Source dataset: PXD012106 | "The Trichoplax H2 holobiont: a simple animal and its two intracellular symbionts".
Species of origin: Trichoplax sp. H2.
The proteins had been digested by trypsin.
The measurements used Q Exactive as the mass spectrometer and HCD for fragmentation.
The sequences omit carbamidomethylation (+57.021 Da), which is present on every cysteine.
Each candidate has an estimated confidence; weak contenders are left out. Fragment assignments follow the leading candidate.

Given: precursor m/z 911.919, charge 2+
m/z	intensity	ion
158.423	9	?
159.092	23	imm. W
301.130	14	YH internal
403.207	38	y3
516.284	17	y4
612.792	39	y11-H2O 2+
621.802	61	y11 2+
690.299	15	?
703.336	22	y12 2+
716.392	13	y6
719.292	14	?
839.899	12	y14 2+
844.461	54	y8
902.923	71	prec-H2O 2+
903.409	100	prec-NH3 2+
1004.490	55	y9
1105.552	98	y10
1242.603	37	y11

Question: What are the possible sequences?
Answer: GSSWYHTCGASIINNR - 99%

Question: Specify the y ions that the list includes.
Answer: y3, y4, y6, y8, y9, y10, y11, y12 and y14.